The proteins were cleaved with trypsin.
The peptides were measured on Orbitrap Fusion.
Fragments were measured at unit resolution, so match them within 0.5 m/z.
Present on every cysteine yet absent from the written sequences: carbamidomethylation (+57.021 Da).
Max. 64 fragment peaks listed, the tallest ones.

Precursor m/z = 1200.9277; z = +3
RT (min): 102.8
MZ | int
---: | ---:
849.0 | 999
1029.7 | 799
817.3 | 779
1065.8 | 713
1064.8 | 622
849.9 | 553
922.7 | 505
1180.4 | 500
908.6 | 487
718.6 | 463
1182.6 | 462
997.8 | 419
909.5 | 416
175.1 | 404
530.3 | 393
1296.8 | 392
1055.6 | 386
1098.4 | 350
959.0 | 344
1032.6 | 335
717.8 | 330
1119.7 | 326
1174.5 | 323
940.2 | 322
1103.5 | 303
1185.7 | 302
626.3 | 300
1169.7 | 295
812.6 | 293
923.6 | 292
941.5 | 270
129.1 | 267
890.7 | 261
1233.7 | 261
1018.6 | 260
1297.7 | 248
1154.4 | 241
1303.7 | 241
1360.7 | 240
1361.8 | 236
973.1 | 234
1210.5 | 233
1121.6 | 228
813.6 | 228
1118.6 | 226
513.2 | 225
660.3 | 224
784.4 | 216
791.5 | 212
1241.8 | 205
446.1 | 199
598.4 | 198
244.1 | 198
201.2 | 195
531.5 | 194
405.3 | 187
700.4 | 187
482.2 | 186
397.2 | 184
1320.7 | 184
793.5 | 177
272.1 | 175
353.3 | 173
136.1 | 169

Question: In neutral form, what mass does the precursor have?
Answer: M = (m/z − 1.00728) × 3 = 3599.761 Da.

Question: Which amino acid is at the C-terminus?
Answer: The residue is arginine (R).

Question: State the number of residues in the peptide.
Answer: Residues: 32.

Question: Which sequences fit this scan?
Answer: RGAEVLWEQLHDM[+15.9949]DFVNALGALTGNM[+15.9949]AVQQVR
Match confidence: 99%

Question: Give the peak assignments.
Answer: 175.1: y1 | 530.3: y4 | 700.4: y6 | 1018.6: y9 | 1119.7: y10 | 1303.7: y12 | 1360.7: y13 | 1210.5: y22++ | 513.2: b5 | 626.3: b6 | 812.6: b7 | 1182.6: b10 | 660.3: b11++ | 717.8: b12++ | 791.5: b13++ | 849.0: b14++ | 922.7: b15++ | 1064.8: b18++ | 1241.8: b22++ | 1320.7: b24++ | 397.2: b4-NH3 | 1055.6: b18-H2O++ | 129.1: a1 | 598.4: a6 | 784.4: a7 or b21-H2O+++ | 1361.8: y13 iso1

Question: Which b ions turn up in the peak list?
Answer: b5, b6, b7, b10, b11, b12, b13, b14, b15, b18, b22 and b24.